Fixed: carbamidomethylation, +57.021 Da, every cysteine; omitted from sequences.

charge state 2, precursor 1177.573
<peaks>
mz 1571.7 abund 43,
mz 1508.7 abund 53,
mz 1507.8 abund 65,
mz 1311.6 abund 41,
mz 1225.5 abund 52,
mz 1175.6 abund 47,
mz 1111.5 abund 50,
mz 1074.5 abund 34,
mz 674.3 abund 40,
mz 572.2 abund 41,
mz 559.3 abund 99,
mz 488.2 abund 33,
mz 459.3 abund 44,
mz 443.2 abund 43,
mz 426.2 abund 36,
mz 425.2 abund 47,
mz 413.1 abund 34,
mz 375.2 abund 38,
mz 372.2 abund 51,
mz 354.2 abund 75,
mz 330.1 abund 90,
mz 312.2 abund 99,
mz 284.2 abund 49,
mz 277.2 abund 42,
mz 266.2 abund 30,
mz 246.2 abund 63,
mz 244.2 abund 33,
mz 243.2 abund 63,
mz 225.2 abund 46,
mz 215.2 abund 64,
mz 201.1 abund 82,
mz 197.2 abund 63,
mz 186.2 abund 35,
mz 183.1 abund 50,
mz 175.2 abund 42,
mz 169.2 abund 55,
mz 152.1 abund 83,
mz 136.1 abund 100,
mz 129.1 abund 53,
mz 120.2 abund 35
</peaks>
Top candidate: EIEAEFPVSITGM[Oxidation]LM[Oxidation]DAIEAR
Conf.: 0.90
Calculated monoisotopic mass: 2353.1182 Da; Intensity explained: 36%; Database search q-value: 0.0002; Observed mass: 2353.131 Da; Order not fixed by the main ion series: E1-I2, F6-M15
Peak annotations:
ion	m/z
y5	559.3
b3-H2O	354.2
a2	215.2
b2	243.2
y2	246.2
b3	372.2
b4-H2O	425.2
b2-H2O	225.2
b4	443.2
y1	175.2
b5	572.2
y6	674.3
y3	375.2
imm(F)	120.2
y4	488.2

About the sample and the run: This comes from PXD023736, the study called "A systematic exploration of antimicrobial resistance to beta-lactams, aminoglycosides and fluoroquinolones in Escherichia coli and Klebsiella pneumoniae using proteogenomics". Sample from Escherichia coli. The sample: material: cell pellet; medium: Mueller-Hinton II broth; time: overnight culture. Digestion of the proteins employed trypsin. Data were collected with HCD fragmentation on Orbitrap Fusion Lumos. Low-resolution MS/MS; allow 0.5 m/z on fragment masses.